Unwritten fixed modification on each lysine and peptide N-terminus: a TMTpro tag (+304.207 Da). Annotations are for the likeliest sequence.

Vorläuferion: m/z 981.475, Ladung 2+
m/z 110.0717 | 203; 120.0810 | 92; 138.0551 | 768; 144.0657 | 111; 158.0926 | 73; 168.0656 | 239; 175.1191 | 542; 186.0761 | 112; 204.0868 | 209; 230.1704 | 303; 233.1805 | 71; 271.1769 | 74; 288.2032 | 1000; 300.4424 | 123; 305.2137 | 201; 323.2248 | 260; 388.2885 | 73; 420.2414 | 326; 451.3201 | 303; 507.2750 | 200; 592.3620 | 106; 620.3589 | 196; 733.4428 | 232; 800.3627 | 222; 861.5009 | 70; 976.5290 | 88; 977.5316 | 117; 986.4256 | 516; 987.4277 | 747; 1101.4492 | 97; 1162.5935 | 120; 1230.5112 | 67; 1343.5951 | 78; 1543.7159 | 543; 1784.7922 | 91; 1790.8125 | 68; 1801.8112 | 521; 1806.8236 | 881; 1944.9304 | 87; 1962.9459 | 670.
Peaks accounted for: imm(F) (120.0810); y1-NH3+ (158.0926); y1+ (175.1191); y2-NH3+ (271.1769); y2+ (288.2032); whole tag (305.2137); b1+ (420.2414); b2+ (507.2750); a3+ (592.3620); b3+ (620.3589); b4+ (733.4428); y6+ (800.3627); b5+ (861.5009); b6+ (976.5290); y8+ (986.4256); y9+ (1101.4492); b8+ (1162.5935)
Best candidate: DSLLQDGEFSM[Dioxidation]DLR
Confidence: highly likely
Competing matches: -
Mods: dioxidation on M11 | Formula: C76[13C]7H133N19[15N]2O31S | Theoretical neutral mass: 1960.9373 Da | Explained intensity: 38% | Protein's organism: Homo sapiens | Measured neutral mass: 1960.935 Da | Residues the ladder does not order: G7-E8, F9-D12

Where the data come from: Material from Homo sapiens was analysed. Enzyme: trypsin. Acquired on Q Exactive HF-X. Fragments with a clear isotope pattern were recalculated as singly charged ions.